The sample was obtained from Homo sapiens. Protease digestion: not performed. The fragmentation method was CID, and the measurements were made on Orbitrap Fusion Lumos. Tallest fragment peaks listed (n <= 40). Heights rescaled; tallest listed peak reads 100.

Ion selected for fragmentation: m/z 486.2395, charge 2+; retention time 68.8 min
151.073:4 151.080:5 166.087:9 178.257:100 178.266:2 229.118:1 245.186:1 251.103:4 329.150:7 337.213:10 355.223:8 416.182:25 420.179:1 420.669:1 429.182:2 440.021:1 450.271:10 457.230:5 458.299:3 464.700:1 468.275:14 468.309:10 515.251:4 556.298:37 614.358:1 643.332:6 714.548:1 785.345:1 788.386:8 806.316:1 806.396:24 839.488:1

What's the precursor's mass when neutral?
970.464 Da; that is (m/z − 1.00728) times 2.

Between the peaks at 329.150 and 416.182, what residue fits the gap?
A residue mass of 87.032, that of serine (S), matches the observed gap of 87.032.

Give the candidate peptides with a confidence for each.
VEVEVSYF
Probability correct: 99%

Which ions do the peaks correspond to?
166.087  y1 +F
329.150  y2 +Y
416.182  y3 +S
515.251  y4 +V
229.118  b2 +VE
457.230  b4 +VE
556.298  b5 +V
643.332  b6 +S
806.396  b7 +Y
788.386  b7-H2O
251.103  int SY

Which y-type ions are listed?
y1, y2, y3 and y4.

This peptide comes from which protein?
Protein zyg-11 homolog B (ZYG11B, Q9C0D3), residues 594 to 601.